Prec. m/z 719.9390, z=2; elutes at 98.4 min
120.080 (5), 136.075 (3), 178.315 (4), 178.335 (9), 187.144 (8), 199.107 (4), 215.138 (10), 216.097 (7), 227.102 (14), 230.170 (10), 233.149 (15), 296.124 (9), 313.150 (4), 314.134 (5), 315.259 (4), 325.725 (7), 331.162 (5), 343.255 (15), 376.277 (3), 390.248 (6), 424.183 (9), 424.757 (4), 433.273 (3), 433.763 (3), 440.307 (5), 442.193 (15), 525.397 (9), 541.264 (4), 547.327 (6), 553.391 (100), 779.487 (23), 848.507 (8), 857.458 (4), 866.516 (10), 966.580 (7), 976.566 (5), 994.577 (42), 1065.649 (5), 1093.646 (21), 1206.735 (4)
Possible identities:
#1 (tmt)-LPIPESQVITI, probability 99%
Modified residues: a TMT 6/10/11-plex tag on the N-terminus
Chemical formula: C64[13C]4H116N13[15N]O19
Calculated mass: 1437.8646 Da
Intensity explained: 80%
Backbone bonds with an ion: 8 of 10
From protein: 6-phosphogluconolactonase (PGLS, O95336)
Taxon: Homo sapiens
Cleavage: one end was not made by the enzyme
Residues the ladder does not order: P4-E5, T10-I11
Peak annotations:
int. PE-CO	199.107
y2-H2O+	215.138
int. SQ	216.097
int. PE	227.102
intact tag	230.170
y2+	233.149
int. PES-H2O	296.124
int. PES	314.134
a1+	315.259
b1+	343.255
b2+	440.307
int. PESQ	442.193
a3+	525.397
int. PESQV	541.264
b3+	553.391
b5+	779.487
b6-H2O+	848.507
b6+	866.516
a7+	966.580
b7-H2O+	976.566
b7+	994.577
a8+	1065.649
b8+	1093.646
b9+	1206.735

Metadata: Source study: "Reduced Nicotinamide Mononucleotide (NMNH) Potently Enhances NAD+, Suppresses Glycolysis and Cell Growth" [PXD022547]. The biological source of the sample is Homo sapiens. The proteins had been digested by trypsin. Peptides were fragmented with HCD and the spectra were recorded on Orbitrap Fusion Lumos.